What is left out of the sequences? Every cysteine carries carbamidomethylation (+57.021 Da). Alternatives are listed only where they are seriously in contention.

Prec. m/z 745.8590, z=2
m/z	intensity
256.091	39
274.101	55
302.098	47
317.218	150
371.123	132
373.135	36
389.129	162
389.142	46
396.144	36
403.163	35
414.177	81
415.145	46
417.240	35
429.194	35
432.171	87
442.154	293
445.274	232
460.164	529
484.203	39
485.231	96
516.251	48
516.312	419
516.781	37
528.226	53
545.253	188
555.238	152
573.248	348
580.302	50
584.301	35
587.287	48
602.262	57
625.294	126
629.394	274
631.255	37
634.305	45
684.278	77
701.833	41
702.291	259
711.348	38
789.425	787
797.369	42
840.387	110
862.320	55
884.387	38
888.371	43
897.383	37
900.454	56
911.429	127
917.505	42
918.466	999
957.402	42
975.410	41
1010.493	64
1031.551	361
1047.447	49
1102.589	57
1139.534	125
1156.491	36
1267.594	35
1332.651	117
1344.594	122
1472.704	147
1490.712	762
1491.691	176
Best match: SADDALECIAQAVK, almost certain, 99%
Modified residues: only the fixed ones
Molecular formula: C61H103N17O24S
Matched intensity: 76%
Cleavages seen: 11 of 13
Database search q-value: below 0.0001
Measured neutral mass: 1489.703 Da
Peak assignments:
918.47,y8
789.43,y7
1490.71,precursor
460.16,b5
516.31,y5
1031.55,y9
573.25,b6
442.15,b5-H2O
629.39,y6
702.29,b7
445.27,y4
545.25,a6
389.13,b4
555.24,b6-H2O
317.22,y3
1344.59,b13
1332.65,y12
432.17,a5
684.28,b7-H2O
1102.59,y10
900.45,y8-H2O
274.10,b3
862.32,b8
302.10,internal-ADD
957.40,b9-H2O
975.41,b9
256.09,b3-H2O
1156.49,b11-H2O
373.14,internal-ADDA
429.19,internal-DALE
403.16,internal-LEC

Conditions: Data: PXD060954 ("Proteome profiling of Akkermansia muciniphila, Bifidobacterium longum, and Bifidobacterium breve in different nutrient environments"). Species sampled: Akkermansia muciniphila ATCC BAA-835. The sample: strain: ATCC BAA-835; treatment: monoculture; medium: BHI base medium; material: cell pellet; time: 24 h. The digest was prepared with trypsin. MS/MS acquired on timsTOF Pro.